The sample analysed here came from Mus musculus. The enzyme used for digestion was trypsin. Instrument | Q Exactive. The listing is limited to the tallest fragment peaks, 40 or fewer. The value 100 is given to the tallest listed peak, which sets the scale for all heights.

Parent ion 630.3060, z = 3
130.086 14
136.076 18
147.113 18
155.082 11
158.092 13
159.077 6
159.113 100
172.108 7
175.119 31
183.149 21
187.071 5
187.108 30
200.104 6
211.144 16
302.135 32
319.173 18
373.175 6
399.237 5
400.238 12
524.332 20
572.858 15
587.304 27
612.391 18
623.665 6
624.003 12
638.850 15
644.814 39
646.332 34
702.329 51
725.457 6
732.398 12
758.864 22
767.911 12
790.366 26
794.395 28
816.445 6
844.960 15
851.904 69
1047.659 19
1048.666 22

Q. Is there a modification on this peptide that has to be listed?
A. No modification to report.

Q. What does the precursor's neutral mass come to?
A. 1887.896 Da, from (m/z − 1.00728) × 3.

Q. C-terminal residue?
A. Arginine [R].

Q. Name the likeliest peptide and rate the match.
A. SVDALDDINRPGSTESGR, probability 99%

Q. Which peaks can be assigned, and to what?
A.
y1: 175.12
y3: 319.17
y8: 790.37
y11^2: 587.30
y12^2: 644.81
y13^2: 702.33
y14^2: 758.86
y15^2: 794.40
y16^2: 851.90
b2: 187.11
b3: 302.14
b4: 373.18
y1-NH3: 158.09
a2: 159.11
PG internal: 155.08
DA-CO internal: 159.08
DA internal: 187.07

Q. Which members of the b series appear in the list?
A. b2, b3 and b4.

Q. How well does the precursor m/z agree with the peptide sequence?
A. A theoretical m/z of 630.3047 puts the error at +2.1 ppm.